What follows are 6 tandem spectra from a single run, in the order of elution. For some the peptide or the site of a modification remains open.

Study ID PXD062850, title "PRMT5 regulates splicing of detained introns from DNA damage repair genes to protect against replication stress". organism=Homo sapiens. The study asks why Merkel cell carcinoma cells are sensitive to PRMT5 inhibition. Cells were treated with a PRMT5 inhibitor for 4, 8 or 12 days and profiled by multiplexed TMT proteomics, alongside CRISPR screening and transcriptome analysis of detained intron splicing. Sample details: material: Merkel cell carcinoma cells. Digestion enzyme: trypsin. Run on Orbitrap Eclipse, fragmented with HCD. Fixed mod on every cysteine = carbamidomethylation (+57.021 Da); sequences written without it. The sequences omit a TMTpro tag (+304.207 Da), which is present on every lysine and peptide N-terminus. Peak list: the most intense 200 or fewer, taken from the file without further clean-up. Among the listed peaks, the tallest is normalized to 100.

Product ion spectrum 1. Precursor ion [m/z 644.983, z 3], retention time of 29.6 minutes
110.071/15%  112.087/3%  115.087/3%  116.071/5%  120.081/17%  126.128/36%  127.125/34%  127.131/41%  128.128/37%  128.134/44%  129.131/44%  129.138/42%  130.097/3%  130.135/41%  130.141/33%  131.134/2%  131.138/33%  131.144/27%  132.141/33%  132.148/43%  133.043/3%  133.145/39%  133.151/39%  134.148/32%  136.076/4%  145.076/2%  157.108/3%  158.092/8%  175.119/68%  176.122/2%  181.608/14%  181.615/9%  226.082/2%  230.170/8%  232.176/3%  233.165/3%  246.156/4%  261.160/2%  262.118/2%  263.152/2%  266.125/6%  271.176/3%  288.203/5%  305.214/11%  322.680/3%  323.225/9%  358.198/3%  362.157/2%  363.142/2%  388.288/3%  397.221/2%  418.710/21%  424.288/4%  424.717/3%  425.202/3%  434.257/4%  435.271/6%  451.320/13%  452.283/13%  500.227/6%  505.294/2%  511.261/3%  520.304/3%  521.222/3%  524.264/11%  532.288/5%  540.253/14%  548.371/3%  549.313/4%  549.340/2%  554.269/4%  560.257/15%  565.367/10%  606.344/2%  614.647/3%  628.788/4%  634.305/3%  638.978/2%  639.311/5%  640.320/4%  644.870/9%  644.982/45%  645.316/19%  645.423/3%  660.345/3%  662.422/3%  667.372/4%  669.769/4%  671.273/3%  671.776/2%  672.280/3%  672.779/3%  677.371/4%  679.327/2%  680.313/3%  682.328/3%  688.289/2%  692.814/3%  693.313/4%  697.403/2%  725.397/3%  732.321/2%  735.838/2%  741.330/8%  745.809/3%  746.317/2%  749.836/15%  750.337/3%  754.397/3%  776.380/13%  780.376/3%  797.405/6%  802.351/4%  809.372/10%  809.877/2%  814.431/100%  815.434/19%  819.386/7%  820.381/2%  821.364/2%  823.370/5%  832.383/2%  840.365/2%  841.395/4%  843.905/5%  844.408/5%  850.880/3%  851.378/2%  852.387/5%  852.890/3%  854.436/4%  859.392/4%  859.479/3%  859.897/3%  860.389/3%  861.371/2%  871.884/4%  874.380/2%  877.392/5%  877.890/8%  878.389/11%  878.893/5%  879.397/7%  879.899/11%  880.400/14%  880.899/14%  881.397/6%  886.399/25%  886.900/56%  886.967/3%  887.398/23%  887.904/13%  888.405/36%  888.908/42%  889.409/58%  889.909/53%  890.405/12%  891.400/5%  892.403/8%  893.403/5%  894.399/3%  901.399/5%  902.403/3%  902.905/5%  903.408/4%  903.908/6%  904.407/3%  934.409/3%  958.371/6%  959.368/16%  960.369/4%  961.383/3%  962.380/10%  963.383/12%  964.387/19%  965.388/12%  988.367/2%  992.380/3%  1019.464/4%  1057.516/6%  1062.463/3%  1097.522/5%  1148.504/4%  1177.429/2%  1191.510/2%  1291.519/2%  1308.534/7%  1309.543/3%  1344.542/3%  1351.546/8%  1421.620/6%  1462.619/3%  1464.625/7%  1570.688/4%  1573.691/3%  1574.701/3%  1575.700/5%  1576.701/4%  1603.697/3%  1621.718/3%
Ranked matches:
1. FICEQDHQNFLR plus a sodium ion in place of a proton (+21.982 Da), site not determined | highly likely
Ions assigned: [(110.071, "imm(H)"), (112.087, "imm(R-17)"), (120.081, "imm(F)"), (126.128, "reporter ion"), (127.125, "reporter ion"), (127.131, "reporter ion"), (128.128, "reporter ion"), (128.134, "reporter ion"), (129.131, "reporter ion"), (129.138, "reporter ion"), (130.135, "reporter ion"), (130.141, "reporter ion"), (131.134, "reporter ion"), (131.138, "reporter ion"), (131.144, "reporter ion"), (132.141, "reporter ion"), (132.148, "reporter ion"), (133.043, "imm(C(cam))"), (133.145, "reporter ion"), (133.151, "reporter ion"), (134.148, "reporter ion"), (157.108, "y1-18"), (158.092, "y1-17"), (175.119, "y1"), (176.122, "y1+i"), (271.176, "y2-17"), (288.203, "y2"), (305.214, "whole tag"), (424.288, "a1"), (435.271, "y3"), (452.283, "b1"), (532.288, "y4-17"), (540.253, "y8^2"), (549.313, "y4"), (565.367, "b2"), (628.788, "b7^2"), (638.978, "parent-18^3"), (639.311, "parent-17^3"), (644.982, "parent^3"), (645.316, "parent^3+i"), (660.345, "y5-17"), (677.371, "y5"), (692.814, "b8^2"), (693.313, "b8^2+i"), (697.403, "a3"), (725.397, "b3"), (732.321, "y11-18^2"), (741.330, "y11^2"), (749.836, "b9^2"), (750.337, "b9^2+i"), (797.405, "y6-17"), (814.431, "y6"), (815.434, "y6+i"), (823.370, "b10^2"), (854.436, "b4"), (934.409, "y7-17"), (1062.463, "y8-17"), (1191.510, "y9-17"), (1351.546, "y10-17"), (1464.625, "y11-17")]

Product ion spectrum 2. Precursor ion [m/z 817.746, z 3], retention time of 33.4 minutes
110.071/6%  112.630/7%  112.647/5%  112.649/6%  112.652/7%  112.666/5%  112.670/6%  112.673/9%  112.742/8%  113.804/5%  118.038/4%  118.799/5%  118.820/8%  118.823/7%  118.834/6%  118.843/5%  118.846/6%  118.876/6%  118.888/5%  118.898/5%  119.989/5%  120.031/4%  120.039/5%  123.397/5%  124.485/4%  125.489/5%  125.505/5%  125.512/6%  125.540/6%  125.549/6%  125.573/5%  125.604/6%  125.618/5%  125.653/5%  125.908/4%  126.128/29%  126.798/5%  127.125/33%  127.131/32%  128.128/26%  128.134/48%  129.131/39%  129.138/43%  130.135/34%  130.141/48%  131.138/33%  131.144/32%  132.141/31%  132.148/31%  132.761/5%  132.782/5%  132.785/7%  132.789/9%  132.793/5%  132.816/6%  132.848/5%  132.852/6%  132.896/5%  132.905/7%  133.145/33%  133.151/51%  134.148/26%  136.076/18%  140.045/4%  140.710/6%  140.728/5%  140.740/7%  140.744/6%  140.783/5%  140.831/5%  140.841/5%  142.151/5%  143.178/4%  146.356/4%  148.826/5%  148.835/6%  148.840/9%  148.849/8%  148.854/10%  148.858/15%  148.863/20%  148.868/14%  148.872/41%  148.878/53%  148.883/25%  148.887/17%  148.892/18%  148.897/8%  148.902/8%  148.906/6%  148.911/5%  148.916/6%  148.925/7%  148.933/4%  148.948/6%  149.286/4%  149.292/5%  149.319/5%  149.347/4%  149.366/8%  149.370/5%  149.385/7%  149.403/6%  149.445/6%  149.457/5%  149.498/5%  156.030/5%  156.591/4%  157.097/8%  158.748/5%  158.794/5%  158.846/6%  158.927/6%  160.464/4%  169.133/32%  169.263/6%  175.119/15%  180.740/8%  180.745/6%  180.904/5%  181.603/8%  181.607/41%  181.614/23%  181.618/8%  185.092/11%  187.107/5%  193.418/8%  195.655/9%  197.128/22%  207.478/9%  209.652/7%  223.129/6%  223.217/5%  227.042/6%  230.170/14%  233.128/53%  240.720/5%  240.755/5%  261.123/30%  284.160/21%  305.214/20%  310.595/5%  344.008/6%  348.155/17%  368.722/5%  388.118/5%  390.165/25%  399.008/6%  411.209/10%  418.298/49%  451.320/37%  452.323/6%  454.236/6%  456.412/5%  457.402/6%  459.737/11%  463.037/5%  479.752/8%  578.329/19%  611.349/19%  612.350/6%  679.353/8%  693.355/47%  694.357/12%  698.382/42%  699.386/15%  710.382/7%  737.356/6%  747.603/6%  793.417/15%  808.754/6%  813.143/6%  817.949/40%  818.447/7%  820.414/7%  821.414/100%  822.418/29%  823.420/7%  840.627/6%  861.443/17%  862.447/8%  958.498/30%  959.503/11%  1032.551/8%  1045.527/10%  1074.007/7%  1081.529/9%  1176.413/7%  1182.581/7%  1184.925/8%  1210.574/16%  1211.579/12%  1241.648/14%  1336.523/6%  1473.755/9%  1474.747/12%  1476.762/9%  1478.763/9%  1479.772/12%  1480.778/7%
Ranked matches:
1. ICDQPYEPVSPYSCK | almost certain
Ions assigned: [(126.128, "reporter ion"), (127.125, "reporter ion"), (127.131, "reporter ion"), (128.128, "reporter ion"), (128.134, "reporter ion"), (129.131, "reporter ion"), (129.138, "reporter ion"), (130.135, "reporter ion"), (130.141, "reporter ion"), (131.138, "reporter ion"), (131.144, "reporter ion"), (132.141, "reporter ion"), (132.148, "reporter ion"), (133.145, "reporter ion"), (133.151, "reporter ion"), (134.148, "reporter ion"), (136.076, "imm(Y)"), (284.160, "int PVS"), (305.214, "whole tag"), (348.155, "int SPY"), (390.165, "int PYE"), (418.298, "b1"), (451.320, "y1"), (452.323, "y1+i"), (479.752, "y5^2"), (578.329, "b2"), (611.349, "y2"), (612.350, "y2+i"), (693.355, "b3"), (694.357, "b3+i"), (698.382, "y3"), (699.386, "y3+i"), (793.417, "a4"), (821.414, "b4"), (822.418, "b4+i"), (823.420, "b4+2i"), (861.443, "y4"), (862.447, "y4+i"), (958.498, "y5"), (959.503, "y5+i"), (1045.527, "y6"), (1081.529, "b6"), (1182.581, "a7"), (1210.574, "b7"), (1211.579, "b7+i"), (1241.648, "y8")]

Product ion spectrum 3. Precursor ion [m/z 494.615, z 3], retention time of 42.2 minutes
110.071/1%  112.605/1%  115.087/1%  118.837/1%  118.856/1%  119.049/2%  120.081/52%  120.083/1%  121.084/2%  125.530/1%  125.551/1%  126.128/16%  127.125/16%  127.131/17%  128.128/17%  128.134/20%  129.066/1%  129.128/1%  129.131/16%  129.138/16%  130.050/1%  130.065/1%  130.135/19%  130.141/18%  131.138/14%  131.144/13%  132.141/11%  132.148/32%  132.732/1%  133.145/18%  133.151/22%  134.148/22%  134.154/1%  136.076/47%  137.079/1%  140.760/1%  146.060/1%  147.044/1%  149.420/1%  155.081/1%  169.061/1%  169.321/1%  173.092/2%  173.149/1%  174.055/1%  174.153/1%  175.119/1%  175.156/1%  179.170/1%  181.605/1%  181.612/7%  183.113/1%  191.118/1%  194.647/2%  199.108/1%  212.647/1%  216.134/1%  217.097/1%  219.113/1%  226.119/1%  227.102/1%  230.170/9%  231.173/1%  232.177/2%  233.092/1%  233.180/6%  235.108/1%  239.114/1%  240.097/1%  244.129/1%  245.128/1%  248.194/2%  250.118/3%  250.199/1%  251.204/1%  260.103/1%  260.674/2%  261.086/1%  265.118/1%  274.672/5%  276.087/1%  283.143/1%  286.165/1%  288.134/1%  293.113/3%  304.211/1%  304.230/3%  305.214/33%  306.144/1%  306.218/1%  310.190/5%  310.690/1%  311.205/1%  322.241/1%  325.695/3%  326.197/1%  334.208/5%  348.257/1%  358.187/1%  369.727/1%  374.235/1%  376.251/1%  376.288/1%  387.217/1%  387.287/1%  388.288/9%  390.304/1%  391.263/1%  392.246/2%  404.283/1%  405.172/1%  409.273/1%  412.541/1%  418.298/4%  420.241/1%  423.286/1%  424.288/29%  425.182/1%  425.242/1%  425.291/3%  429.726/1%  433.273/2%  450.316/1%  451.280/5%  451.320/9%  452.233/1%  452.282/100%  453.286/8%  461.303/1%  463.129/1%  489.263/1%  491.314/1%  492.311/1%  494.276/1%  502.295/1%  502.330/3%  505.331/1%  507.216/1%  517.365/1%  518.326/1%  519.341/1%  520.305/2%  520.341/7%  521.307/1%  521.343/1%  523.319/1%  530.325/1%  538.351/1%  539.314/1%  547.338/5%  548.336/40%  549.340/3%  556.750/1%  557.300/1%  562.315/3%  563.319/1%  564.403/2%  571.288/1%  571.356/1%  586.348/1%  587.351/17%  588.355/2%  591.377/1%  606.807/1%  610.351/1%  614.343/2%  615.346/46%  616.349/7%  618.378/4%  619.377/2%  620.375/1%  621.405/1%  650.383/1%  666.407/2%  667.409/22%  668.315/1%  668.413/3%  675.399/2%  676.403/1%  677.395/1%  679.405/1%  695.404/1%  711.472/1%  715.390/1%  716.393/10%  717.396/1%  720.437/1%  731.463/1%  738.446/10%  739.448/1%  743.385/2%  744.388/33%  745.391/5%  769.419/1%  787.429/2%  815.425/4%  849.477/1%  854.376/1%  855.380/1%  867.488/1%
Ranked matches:
1. FYEAFS[Dehydrated]K | highly likely
Ions assigned: [(120.081, "imm(F)"), (121.084, "imm(F)+i"), (126.128, "reporter ion"), (127.125, "reporter ion"), (127.131, "reporter ion"), (128.128, "reporter ion"), (128.134, "reporter ion"), (129.128, "reporter ion"), (129.131, "reporter ion"), (129.138, "reporter ion"), (130.135, "reporter ion"), (130.141, "reporter ion"), (131.138, "reporter ion"), (131.144, "reporter ion"), (132.141, "reporter ion"), (132.148, "reporter ion"), (133.145, "reporter ion"), (133.151, "reporter ion"), (134.148, "reporter ion"), (134.154, "reporter ion"), (136.076, "imm(Y)"), (137.079, "imm(Y)+i"), (191.118, "int AF-28"), (217.097, "int FS[Dehydrated]"), (219.113, "int AF"), (260.674, "y2^2"), (265.118, "int YE-28"), (288.134, "int AFS[Dehydrated]"), (293.113, "int YE"), (305.214, "whole tag"), (306.218, "whole tag+i"), (325.695, "y3-17^2"), (326.197, "y3-17^2+i"), (334.208, "y3^2"), (369.727, "y4^2"), (424.288, "a1"), (425.242, "y5-18^2"), (425.291, "a1+i"), (451.320, "y1"), (452.282, "b1"), (453.286, "b1+i"), (502.330, "y2-18"), (520.341, "y2"), (521.343, "y2+i"), (587.351, "a2"), (588.355, "a2+i"), (615.346, "b2"), (616.349, "b2+i"), (650.383, "y3-17"), (667.409, "y3"), (668.413, "y3+i"), (716.393, "a3"), (717.396, "a3+i"), (720.437, "y4-18"), (738.446, "y4"), (739.448, "y4+i"), (744.388, "b3"), (745.391, "b3+i"), (787.429, "a4"), (815.425, "b4"), (849.477, "y5-18"), (867.488, "y5")]

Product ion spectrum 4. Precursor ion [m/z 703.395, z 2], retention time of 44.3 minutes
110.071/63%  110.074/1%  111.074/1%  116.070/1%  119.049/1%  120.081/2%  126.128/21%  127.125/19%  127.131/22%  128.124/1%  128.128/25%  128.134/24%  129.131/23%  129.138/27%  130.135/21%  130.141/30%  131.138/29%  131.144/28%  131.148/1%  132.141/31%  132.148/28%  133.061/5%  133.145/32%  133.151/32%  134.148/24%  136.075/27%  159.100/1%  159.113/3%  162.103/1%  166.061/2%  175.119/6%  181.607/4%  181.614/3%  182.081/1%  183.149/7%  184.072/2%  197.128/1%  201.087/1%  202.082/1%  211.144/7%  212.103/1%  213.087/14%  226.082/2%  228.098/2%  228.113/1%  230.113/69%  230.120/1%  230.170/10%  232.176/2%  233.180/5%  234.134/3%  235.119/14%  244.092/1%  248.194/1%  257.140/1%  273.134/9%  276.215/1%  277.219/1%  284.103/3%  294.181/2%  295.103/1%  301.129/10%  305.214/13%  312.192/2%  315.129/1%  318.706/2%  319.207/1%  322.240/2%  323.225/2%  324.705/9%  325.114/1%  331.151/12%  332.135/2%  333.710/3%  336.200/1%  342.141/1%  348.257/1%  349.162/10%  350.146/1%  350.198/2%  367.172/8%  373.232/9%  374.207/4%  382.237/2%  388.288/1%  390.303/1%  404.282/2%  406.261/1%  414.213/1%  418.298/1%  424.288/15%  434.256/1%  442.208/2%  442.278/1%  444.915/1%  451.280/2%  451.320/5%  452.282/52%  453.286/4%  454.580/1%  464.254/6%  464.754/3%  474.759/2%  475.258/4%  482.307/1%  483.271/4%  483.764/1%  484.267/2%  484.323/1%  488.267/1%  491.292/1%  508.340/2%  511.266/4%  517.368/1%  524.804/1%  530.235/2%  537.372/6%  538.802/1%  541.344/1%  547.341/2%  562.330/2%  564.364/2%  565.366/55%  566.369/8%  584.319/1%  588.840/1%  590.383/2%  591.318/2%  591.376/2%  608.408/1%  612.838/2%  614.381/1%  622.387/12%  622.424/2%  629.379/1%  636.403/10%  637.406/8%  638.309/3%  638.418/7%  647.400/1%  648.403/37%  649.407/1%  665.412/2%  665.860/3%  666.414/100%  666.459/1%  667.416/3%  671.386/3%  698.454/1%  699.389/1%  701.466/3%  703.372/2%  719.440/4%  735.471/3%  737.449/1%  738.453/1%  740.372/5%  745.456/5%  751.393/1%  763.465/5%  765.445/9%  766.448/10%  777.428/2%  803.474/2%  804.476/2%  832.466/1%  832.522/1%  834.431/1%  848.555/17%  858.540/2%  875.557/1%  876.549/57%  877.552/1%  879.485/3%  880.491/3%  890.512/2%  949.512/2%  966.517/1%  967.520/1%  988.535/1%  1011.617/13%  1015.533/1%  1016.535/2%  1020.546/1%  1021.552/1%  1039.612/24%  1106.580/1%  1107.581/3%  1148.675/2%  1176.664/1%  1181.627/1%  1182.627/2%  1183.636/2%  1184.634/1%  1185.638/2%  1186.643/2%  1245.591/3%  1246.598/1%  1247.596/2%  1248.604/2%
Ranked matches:
1. FLTPIYHPN | almost certain
Ions assigned: [(110.071, "imm(H)"), (111.074, "imm(H)+i"), (120.081, "imm(F)"), (126.128, "reporter ion"), (127.125, "reporter ion"), (127.131, "reporter ion"), (128.124, "reporter ion"), (128.128, "reporter ion"), (128.134, "reporter ion"), (129.131, "reporter ion"), (129.138, "reporter ion"), (130.135, "reporter ion"), (130.141, "reporter ion"), (131.138, "reporter ion"), (131.144, "reporter ion"), (131.148, "reporter ion"), (132.141, "reporter ion"), (132.148, "reporter ion"), (133.145, "reporter ion"), (133.151, "reporter ion"), (134.148, "reporter ion"), (136.075, "imm(Y)"), (183.149, "int PI-28"), (211.144, "int PI"), (212.103, "y2-18"), (213.087, "y2-17"), (230.113, "y2"), (235.119, "int HP"), (273.134, "int YH-28"), (294.181, "int LTP-18"), (301.129, "int YH"), (305.214, "whole tag"), (312.192, "int LTP"), (349.162, "y3-18"), (350.146, "y3-17"), (367.172, "y3"), (374.207, "int PIY"), (414.213, "int IYH"), (424.288, "a1"), (452.282, "b1"), (453.286, "b1+i"), (475.258, "int TPIY"), (511.266, "int PIYH"), (530.235, "y4"), (537.372, "a2"), (565.366, "b2"), (566.369, "b2+i"), (588.840, "b7^2"), (638.418, "a3"), (648.403, "b3-18"), (649.407, "b3-18+i"), (666.414, "b3"), (667.416, "b3+i"), (735.471, "a4"), (740.372, "y6"), (745.456, "b4-18"), (763.465, "b4"), (848.555, "a5"), (858.540, "b5-18"), (876.549, "b5"), (877.552, "b5+i"), (1011.617, "a6"), (1039.612, "b6"), (1148.675, "a7"), (1176.664, "b7")]

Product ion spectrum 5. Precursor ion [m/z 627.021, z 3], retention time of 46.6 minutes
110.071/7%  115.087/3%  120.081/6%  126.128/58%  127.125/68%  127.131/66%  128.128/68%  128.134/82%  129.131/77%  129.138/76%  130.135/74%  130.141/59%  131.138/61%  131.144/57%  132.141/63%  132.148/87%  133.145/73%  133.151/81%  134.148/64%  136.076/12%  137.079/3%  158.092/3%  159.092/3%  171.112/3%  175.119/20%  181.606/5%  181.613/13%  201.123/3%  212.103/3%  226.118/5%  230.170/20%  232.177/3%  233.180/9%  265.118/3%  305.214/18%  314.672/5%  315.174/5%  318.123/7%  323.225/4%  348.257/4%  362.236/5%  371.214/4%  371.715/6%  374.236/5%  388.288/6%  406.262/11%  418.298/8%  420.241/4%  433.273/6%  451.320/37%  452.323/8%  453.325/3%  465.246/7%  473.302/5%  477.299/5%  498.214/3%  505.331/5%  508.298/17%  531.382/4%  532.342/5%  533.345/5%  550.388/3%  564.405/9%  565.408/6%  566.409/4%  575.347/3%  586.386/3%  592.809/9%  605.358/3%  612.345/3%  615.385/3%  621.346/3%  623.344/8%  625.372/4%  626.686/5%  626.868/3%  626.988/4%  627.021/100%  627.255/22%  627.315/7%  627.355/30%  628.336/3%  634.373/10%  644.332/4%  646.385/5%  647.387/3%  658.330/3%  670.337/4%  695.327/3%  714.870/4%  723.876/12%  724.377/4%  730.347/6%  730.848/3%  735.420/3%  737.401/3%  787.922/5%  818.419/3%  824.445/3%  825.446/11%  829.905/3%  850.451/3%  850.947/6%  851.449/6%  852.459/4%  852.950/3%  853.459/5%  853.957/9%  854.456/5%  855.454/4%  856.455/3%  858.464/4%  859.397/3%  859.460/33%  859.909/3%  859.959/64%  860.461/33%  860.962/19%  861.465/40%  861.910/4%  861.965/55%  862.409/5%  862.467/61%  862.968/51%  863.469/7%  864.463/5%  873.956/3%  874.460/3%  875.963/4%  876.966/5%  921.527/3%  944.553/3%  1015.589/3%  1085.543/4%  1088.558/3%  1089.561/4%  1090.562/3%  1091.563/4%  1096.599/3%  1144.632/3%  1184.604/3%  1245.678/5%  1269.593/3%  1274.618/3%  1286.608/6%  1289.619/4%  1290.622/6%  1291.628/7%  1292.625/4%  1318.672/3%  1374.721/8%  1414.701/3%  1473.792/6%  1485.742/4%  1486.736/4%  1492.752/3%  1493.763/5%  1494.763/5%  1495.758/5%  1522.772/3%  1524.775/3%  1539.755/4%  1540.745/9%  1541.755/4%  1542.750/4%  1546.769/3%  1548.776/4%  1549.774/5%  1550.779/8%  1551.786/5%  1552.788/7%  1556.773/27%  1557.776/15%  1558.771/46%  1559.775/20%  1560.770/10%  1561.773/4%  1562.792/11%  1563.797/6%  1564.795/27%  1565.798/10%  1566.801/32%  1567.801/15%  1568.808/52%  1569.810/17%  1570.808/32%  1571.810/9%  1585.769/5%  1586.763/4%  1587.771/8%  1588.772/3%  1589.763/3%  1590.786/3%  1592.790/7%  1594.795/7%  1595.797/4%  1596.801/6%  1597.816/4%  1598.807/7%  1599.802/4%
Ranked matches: no peptide assigned

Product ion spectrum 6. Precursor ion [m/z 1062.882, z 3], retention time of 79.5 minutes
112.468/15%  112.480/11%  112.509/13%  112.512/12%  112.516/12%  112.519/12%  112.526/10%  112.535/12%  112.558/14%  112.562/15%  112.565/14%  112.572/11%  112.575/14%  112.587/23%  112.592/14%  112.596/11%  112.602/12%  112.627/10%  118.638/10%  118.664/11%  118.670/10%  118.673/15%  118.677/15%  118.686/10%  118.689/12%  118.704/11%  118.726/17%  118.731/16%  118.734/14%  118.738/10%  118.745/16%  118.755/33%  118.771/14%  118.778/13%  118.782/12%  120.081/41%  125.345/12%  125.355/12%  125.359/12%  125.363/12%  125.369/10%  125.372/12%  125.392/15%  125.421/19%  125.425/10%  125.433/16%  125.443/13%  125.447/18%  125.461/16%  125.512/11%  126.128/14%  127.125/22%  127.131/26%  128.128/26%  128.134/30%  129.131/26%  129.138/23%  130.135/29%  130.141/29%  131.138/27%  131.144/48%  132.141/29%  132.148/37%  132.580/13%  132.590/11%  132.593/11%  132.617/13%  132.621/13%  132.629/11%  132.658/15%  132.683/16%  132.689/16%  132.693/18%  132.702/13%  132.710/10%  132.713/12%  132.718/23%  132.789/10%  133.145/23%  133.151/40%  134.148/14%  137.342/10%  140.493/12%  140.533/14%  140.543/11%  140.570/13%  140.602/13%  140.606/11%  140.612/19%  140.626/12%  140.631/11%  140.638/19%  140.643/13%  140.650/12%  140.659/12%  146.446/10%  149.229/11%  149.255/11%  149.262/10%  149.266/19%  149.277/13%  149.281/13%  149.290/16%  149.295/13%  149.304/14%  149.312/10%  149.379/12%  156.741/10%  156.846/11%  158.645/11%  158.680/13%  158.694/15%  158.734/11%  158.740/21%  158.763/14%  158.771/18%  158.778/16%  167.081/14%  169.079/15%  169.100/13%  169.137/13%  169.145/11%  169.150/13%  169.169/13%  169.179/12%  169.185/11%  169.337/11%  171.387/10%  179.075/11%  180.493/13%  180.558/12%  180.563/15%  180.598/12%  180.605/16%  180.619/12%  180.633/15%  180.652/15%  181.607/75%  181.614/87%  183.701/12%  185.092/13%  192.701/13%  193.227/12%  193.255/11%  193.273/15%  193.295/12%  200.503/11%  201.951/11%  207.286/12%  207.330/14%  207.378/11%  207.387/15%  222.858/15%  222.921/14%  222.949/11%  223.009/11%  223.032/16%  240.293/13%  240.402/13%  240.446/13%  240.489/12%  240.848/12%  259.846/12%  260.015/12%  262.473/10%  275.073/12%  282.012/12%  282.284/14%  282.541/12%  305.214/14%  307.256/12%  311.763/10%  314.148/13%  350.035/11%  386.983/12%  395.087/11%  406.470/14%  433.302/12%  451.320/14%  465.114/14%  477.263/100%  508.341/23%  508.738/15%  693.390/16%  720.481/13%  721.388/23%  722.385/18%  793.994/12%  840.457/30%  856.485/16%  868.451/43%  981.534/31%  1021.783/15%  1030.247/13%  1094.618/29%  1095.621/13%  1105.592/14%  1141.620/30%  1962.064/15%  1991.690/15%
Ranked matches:
1. GDPFFILPSFQSESSTPSTGGFSGK isolated at M+1 | highly likely
Ions assigned: [(120.081, "imm(F)"), (126.128, "reporter ion"), (127.125, "reporter ion"), (127.131, "reporter ion"), (128.128, "reporter ion"), (128.134, "reporter ion"), (129.131, "reporter ion"), (129.138, "reporter ion"), (130.135, "reporter ion"), (130.141, "reporter ion"), (131.138, "reporter ion"), (131.144, "reporter ion"), (132.141, "reporter ion"), (132.148, "reporter ion"), (133.145, "reporter ion"), (133.151, "reporter ion"), (134.148, "reporter ion"), (305.214, "whole tag"), (451.320, "y1"), (477.263, "b2"), (508.341, "y2"), (693.390, "a4"), (721.388, "b4"), (722.385, "b4+i"), (840.457, "a5"), (856.485, "y6"), (868.451, "b5"), (981.534, "b6"), (1094.618, "b7"), (1095.621, "b7+i"), (1141.620, "y9")]